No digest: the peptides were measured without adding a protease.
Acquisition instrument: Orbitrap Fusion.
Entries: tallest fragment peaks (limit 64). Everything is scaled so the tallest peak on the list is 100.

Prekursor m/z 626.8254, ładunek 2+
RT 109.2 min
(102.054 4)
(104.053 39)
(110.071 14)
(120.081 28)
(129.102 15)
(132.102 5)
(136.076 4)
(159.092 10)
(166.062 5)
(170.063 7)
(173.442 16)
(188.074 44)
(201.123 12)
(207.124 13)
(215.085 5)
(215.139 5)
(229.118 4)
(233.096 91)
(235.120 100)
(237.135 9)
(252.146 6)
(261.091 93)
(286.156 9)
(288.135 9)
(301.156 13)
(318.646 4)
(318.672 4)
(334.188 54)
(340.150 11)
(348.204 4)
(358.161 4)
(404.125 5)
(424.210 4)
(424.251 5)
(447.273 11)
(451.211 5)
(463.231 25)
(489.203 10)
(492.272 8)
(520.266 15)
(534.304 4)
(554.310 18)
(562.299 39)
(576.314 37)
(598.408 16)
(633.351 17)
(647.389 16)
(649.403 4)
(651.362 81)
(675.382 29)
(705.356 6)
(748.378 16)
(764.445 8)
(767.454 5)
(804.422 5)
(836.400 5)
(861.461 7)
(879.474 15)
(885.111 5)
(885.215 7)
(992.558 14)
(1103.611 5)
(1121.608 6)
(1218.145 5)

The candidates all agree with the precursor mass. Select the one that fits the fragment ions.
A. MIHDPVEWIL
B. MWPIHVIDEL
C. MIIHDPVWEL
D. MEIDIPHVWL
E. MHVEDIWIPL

D

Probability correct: 0.99
Matched peaks: imm(E) at 102.054, imm(M) at 104.053, imm(H) at 110.071, y1 at 132.102, imm(W) at 159.092, a2 at 233.096, b2 at 261.091, int(PHV) at 334.188, int(EID-H2O) at 340.150, int(IPH) at 348.204, int(EID) at 358.161, int(IPHV) at 447.273, int(DIPH) at 463.231, b4 at 489.203, int(PHVW) at 520.266, y4 at 554.310, y5 at 651.362, y6 at 764.445, b7 at 836.400, y7-H2O at 861.461, y7 at 879.474, y8 at 992.558, y9 at 1121.608